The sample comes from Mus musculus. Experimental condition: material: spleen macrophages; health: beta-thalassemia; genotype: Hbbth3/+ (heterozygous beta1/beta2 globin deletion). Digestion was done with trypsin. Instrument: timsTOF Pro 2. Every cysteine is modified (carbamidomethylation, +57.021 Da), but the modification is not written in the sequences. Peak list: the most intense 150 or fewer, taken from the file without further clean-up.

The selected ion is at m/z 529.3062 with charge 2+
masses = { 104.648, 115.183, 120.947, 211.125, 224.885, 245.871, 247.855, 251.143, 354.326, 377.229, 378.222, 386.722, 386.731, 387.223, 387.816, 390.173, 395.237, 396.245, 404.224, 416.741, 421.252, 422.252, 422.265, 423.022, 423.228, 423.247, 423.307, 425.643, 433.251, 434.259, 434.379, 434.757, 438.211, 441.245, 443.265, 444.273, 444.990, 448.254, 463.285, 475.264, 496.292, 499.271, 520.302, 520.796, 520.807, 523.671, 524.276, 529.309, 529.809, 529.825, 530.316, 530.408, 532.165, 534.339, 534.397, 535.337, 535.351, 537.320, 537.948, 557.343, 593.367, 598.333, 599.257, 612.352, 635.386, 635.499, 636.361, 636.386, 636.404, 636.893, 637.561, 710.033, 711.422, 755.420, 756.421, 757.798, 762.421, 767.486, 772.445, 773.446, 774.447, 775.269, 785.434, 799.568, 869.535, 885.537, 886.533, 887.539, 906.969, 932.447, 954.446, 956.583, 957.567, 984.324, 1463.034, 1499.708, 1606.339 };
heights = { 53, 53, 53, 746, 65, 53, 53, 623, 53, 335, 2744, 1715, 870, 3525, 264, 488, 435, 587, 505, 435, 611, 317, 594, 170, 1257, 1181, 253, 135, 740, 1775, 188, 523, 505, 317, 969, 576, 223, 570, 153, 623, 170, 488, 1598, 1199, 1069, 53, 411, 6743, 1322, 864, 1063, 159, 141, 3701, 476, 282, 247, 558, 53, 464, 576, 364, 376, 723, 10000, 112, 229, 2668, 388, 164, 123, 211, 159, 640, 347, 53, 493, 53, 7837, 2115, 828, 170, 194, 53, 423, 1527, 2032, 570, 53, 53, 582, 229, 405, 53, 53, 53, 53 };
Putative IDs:
1) TALHTLFVR: 99%
Formula: C49H80N14O12; Monoisotopic mass: 1056.6080 Da; Error: -9.6 ppm; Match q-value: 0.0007; Taxon: Mus musculus; Observed mass: 1056.598 Da; Termini: one end was not made by the enzyme; Residues whose order the peaks leave open: F7-R9
Labelled peaks: y3 (421.25), y4 (534.34), y5 (635.39), y6 (772.45), y6++ (386.73), y7 (885.54), y7++ (443.27), y8 (956.58), b4 (423.23), b5 (524.28), y3-NH3 (404.22), y6-NH3 (755.42), y7-H2O++ (434.26), b8-H2O++ (433.25), a4 (395.24), precursor-H2O++ (520.30), precursor-NH3++ (520.80), precursor++ (529.31), y3 iso1 (422.25), y7-H2O++ iso1 (434.76), precursor-H2O++ iso1 (520.81), precursor++ iso1 (529.81), precursor++ iso2 (530.32), y5 iso1 (636.39), y6-NH3 iso1 (756.42), y6 iso1 (773.45), y6 iso2 (774.45)